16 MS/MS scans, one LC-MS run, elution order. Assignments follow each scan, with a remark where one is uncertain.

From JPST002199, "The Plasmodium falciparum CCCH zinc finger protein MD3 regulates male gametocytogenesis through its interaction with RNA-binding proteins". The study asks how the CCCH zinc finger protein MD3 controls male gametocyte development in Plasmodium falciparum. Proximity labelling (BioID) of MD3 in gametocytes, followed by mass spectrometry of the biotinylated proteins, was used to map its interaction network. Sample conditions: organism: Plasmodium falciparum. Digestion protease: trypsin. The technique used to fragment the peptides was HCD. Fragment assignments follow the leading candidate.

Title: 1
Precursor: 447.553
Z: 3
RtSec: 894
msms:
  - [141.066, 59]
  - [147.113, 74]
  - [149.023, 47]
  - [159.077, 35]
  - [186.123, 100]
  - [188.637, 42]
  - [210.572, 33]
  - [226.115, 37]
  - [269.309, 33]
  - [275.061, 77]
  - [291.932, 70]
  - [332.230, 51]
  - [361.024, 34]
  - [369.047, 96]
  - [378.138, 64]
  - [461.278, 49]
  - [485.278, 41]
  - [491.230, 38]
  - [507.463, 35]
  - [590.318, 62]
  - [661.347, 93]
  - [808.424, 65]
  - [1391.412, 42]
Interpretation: no peptide assigned
Neutral mass: 1339.637 Da

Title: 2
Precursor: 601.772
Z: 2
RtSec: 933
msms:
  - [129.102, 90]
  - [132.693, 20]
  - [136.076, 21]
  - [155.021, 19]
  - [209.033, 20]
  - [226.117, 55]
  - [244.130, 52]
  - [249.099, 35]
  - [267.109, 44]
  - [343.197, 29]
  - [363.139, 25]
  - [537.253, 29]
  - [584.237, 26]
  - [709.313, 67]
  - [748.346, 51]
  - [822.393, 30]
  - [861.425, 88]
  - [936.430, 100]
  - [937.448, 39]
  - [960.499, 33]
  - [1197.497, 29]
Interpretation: no reliable match
Neutral mass: 1201.529 Da

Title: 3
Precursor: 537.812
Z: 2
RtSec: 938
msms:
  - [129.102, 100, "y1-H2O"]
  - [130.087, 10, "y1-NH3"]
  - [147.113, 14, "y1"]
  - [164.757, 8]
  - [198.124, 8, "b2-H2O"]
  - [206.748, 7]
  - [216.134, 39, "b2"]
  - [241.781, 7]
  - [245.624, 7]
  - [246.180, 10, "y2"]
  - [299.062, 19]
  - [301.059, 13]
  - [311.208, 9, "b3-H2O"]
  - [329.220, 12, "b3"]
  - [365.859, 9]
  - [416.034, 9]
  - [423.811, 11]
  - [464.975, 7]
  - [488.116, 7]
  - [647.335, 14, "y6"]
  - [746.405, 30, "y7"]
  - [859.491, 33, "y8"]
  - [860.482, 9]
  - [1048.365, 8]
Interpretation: SKIVNSAEVK [95%]
Formula: C46H83N13O16
Share of listed intensity explained: 70%
Neutral mass: 1073.609 Da

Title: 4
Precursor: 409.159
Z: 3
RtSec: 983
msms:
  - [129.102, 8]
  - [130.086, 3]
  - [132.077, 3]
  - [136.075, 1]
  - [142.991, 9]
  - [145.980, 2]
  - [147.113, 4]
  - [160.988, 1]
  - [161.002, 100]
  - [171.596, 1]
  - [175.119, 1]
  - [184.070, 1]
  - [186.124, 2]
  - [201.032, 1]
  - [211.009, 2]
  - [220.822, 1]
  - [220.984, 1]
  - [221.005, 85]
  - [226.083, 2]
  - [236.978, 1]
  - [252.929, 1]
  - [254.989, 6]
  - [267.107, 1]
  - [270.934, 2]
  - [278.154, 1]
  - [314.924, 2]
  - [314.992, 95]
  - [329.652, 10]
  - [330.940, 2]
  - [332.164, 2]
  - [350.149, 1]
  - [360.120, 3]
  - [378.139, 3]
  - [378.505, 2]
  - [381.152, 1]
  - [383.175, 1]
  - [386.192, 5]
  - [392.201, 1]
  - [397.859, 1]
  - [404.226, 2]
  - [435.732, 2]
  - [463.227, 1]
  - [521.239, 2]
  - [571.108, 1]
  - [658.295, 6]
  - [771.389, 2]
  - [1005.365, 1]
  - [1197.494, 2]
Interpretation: none found
Neutral mass: 1224.455 Da

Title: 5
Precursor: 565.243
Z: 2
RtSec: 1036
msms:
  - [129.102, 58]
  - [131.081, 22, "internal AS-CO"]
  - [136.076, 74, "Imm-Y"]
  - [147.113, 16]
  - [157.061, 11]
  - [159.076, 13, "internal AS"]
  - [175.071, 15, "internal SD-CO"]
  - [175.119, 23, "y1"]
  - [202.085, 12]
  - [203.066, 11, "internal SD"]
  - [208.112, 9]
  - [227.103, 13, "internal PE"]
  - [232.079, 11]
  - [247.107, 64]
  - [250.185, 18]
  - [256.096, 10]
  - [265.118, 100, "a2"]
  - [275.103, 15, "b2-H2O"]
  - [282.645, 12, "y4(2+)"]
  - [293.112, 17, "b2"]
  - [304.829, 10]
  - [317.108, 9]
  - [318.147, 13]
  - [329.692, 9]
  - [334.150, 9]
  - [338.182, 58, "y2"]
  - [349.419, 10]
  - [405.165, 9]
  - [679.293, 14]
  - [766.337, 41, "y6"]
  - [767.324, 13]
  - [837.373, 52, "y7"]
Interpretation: EYASDPEYR [95%]
Formula: C49H68N12O19
Share of listed intensity explained: 60%
Neutral mass: 1128.471 Da

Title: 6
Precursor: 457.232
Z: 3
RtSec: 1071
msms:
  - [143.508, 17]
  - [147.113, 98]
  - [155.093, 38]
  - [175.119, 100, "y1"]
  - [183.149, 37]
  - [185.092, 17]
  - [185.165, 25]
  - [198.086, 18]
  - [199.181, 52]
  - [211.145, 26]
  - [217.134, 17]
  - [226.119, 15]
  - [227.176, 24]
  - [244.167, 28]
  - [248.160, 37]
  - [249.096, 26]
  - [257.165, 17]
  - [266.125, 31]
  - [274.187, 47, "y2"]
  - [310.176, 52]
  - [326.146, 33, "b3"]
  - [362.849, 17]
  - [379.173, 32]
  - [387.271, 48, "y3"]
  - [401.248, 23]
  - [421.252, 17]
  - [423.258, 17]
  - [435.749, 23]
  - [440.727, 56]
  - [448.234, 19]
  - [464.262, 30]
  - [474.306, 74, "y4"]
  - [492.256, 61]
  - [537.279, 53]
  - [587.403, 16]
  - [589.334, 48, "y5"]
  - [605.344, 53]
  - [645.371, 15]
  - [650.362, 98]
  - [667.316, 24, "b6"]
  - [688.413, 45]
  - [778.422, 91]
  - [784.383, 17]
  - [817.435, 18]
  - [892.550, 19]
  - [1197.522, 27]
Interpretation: STHINNNDSLVR [98%]
Formula: C55H92N20O21
Share of listed intensity explained: 22%
Neutral mass: 1368.674 Da

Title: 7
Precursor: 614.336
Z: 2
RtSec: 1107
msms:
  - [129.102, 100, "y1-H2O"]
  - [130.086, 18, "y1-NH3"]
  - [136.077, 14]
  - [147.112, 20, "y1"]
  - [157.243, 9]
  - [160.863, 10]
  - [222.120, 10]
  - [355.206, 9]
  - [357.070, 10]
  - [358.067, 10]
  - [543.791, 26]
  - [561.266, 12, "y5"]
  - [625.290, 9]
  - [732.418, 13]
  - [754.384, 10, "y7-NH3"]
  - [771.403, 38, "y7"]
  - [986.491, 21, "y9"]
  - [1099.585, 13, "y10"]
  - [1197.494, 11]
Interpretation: KLNTPLGNNEK [95%]
Formula: C52H90N16O18
Share of listed intensity explained: 64%
Neutral mass: 1226.657 Da

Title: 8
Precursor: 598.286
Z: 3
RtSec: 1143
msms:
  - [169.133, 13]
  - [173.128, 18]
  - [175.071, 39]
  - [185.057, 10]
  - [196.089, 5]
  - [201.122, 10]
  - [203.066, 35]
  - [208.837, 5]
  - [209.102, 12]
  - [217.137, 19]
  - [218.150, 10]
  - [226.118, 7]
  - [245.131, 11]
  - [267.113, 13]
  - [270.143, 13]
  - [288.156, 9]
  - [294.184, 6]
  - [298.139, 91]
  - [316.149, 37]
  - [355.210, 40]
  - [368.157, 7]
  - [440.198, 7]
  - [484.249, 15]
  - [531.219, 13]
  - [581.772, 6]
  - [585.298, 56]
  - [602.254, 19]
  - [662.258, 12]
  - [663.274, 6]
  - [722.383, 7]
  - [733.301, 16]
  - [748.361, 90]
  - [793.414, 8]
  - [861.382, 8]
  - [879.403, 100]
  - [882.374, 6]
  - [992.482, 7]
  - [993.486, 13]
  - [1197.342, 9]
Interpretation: none found
Neutral mass: 1791.836 Da
Seems to contain ions of: DSIMYTEHAK, charge 2, m/z 597.78; its peaks: b2 203.066, y2 218.150, b3 316.149, y3 355.210, y4 484.249, y5 585.298, y6 748.361, y7 879.403, y8 992.482

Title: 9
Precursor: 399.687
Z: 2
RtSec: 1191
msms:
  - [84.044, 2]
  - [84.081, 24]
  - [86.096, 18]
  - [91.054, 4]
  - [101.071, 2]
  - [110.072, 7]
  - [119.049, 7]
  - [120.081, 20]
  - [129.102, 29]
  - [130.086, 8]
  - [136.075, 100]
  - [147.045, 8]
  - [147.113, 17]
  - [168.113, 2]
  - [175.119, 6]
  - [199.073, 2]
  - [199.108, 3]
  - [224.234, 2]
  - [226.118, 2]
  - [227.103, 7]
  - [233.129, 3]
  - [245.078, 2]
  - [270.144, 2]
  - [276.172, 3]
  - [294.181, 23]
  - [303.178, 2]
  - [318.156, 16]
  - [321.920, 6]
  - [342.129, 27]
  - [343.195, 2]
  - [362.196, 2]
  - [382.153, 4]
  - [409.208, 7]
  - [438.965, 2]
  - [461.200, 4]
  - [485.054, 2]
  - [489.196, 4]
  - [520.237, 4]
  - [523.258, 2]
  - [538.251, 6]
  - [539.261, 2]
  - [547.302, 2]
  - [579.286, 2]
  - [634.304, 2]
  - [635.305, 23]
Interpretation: unassigned
Neutral mass: 797.359 Da

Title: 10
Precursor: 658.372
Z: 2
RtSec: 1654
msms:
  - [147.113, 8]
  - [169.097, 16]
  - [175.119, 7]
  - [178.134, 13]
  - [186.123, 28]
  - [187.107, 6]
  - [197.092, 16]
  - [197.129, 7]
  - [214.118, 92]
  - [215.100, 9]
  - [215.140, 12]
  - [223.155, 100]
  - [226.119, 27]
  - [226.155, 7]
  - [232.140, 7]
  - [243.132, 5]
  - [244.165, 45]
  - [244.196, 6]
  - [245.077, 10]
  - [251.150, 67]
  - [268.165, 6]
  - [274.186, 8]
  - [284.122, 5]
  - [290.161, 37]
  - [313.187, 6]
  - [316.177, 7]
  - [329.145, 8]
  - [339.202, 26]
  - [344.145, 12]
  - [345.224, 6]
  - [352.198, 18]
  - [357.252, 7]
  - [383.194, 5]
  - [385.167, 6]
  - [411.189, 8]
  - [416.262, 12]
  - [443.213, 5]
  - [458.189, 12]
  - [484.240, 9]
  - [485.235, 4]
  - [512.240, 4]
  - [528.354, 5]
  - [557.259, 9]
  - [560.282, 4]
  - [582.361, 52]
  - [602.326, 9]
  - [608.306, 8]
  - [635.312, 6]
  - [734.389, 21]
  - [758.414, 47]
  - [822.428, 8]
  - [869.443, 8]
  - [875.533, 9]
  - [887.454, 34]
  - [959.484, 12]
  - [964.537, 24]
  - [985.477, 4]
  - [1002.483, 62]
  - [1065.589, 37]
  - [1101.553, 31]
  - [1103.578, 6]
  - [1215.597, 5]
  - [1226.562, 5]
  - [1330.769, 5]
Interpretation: none found
Neutral mass: 1314.729 Da
Seems to contain ions of: VNVDEVGGEALGR, charge 2, m/z 657.84; its peaks: y1 175.119, b2 214.118, y2 232.140, b3 313.187, y3 345.224, y4 416.262, b5 557.259, y6 602.326, y8 758.414, y9 887.454, y10 1002.483, y11 1101.553, y12 1215.597

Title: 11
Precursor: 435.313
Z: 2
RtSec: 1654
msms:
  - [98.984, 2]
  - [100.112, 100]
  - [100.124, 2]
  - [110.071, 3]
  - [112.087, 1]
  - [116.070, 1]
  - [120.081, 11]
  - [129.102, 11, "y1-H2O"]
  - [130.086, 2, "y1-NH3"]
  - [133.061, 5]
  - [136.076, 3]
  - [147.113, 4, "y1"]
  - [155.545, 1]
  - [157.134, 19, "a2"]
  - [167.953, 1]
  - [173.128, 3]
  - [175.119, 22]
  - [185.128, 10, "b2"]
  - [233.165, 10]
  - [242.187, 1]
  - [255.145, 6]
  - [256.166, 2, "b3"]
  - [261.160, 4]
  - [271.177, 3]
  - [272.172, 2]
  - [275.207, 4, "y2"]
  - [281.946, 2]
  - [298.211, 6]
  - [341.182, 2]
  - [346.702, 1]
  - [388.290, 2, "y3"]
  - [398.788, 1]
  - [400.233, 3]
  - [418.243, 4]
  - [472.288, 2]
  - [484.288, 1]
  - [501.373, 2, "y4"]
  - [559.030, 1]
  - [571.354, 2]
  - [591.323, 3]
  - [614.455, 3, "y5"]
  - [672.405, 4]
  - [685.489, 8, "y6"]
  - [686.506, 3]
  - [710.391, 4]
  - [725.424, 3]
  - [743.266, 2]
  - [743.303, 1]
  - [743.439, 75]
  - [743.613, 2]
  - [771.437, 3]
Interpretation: ALAILIKK [95%]
Formula: C42H80N10O9
Share of listed intensity explained: 18%
Neutral mass: 868.611 Da

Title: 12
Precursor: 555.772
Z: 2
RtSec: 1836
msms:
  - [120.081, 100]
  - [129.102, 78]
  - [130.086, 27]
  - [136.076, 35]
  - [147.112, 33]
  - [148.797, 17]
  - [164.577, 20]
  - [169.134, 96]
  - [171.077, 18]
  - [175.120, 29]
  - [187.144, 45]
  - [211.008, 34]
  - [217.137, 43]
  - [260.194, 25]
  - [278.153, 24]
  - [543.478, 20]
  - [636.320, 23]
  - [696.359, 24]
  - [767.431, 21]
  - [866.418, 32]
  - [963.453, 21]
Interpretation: unidentified
Neutral mass: 1109.529 Da

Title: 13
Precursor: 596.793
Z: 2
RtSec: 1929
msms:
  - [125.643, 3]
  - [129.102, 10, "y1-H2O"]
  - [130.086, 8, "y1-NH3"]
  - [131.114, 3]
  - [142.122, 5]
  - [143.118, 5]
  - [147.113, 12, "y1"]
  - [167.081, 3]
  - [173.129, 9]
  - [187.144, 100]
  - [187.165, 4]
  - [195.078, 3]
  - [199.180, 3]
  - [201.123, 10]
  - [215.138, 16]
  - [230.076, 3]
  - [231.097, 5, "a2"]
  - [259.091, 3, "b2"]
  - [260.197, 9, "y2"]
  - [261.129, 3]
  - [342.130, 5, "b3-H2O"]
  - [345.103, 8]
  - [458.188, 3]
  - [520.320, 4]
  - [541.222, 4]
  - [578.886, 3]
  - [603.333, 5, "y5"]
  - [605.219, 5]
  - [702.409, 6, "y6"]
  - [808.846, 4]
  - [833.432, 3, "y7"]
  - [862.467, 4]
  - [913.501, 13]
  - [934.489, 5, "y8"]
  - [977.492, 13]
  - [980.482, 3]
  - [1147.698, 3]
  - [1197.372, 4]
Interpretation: EETMVDDIIK [98%]
Formula: C50H85N11O20S
Share of listed intensity explained: 23%
Neutral mass: 1191.571 Da

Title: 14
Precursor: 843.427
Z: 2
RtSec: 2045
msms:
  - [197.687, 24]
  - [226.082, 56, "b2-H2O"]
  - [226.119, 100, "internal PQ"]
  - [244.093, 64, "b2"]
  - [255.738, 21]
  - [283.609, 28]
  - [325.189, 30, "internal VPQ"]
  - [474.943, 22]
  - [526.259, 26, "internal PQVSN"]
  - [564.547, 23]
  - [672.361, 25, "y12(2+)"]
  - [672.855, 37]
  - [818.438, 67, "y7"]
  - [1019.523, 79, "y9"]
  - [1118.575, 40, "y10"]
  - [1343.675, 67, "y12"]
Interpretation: ENVPQVSNPFQGIEK [90%]
Formula: C74H116N20O25
Share of listed intensity explained: 78%
Neutral mass: 1684.839 Da

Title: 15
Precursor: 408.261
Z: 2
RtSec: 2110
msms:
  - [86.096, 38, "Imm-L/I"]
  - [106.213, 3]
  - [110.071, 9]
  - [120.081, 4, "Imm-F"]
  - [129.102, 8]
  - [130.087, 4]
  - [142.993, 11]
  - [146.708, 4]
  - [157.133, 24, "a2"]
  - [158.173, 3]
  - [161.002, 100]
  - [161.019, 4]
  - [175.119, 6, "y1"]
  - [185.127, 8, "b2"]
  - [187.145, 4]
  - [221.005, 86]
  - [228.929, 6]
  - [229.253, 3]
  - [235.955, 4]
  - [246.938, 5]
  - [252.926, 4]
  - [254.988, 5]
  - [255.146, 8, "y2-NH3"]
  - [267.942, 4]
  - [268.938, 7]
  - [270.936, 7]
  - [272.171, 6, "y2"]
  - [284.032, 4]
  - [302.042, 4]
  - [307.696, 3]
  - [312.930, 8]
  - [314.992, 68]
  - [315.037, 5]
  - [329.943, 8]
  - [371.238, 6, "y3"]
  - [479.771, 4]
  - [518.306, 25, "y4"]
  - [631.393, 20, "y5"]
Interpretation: ALLFVPR [90%]
Formula: C40H66N10O8
Share of listed intensity explained: 27%
Neutral mass: 814.507 Da

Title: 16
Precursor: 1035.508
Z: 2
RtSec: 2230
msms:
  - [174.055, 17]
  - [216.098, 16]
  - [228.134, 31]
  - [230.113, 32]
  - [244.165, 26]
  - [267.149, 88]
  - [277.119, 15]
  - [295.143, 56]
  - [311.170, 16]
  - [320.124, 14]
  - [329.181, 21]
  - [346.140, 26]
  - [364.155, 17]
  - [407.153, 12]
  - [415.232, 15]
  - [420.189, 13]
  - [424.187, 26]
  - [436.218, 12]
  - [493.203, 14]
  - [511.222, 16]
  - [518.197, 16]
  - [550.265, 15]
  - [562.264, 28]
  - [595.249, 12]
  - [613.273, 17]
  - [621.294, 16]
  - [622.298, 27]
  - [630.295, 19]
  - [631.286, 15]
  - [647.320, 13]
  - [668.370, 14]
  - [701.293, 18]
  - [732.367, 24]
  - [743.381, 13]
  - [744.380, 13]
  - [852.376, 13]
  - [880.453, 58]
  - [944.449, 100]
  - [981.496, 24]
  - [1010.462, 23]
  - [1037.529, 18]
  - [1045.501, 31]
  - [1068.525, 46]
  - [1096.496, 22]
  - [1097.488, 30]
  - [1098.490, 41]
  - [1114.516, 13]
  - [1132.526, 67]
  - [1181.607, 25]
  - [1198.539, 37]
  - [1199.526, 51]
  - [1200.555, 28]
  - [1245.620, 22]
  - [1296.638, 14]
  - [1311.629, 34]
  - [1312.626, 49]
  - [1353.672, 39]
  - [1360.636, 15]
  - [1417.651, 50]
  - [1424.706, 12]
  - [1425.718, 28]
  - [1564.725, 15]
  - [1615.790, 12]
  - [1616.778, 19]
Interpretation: unknown
Neutral mass: 2069.001 Da